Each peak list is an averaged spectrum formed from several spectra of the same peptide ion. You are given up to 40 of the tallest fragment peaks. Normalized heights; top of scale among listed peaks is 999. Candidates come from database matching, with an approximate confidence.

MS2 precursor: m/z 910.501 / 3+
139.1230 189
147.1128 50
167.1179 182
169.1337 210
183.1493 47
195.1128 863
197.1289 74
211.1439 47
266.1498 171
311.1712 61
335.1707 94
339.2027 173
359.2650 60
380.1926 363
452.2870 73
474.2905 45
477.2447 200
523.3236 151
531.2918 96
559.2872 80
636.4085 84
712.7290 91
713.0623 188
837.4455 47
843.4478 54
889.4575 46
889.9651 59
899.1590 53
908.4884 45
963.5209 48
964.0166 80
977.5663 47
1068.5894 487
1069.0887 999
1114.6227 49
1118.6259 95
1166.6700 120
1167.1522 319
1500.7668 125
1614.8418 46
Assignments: {"147.11": "y1", "169.13": "int PV-CO", "183.15": "int PL-CO", "195.11": "b2-H2O", "197.13": "int PV", "211.14": "int PL", "266.15": "b3-H2O", "311.17": "int NPV", "339.20": "int PLQ", "359.27": "y3", "380.19": "b4-H2O", "452.29": "int PLQL", "474.29": "y4", "477.24": "b5-H2O", "523.32": "int PLQLA", "636.41": "int PLQLAI", "963.52": "y18^2", "964.02": "y18^2 iso1", "977.57": "y9", "1068.59": "y20^2", "1069.09": "y20^2 iso1", "1114.62": "y10", "1500.77": "y14"}
Call: (+42.01)-LGANPVPLQLAIGAEEHFTGVVDLVK, 0.90
Bond coverage: 8 of 25; Residues the ladder does not order: L1-V6, P7-L8, Q9-I12, G13-E16, F18-V22, L24-V25

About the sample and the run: This sample is of Escherichia coli origin. Fragmented using HCD.